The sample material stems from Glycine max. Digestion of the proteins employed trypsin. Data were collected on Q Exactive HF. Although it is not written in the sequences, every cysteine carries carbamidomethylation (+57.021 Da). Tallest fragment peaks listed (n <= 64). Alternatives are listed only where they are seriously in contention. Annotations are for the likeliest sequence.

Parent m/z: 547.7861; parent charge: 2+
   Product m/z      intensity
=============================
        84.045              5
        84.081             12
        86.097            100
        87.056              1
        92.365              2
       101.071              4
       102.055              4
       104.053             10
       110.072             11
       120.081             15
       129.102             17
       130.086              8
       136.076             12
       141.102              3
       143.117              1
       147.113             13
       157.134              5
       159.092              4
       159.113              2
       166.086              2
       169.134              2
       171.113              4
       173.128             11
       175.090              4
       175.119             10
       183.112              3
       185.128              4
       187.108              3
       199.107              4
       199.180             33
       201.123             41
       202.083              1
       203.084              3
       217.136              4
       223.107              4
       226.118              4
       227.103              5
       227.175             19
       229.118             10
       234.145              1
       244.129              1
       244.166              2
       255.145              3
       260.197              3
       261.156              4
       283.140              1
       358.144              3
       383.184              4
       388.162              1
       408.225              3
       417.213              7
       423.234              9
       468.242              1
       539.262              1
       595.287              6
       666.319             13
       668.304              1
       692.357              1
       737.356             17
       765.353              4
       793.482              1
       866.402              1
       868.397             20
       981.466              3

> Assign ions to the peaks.
175.119: y1, 423.234: y3, 595.287: y5, 666.319: y6, 737.356: y7, 868.397: y8, 227.175: b2, 199.180: a2, 175.090: internal MA-CO, 203.084: internal MA, 86.097: immonium L/I, 104.053: immonium M, 120.081: immonium F

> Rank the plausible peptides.
ILMAAGDTFR, 0.99
Likely also present: DITPEMFNK (2+, m/z 547.76): 147.113: y1, 229.118: b2, 261.156: y2, 408.225: y3, 539.262: y4, 668.304: y5, 765.353: y6, 866.402: y7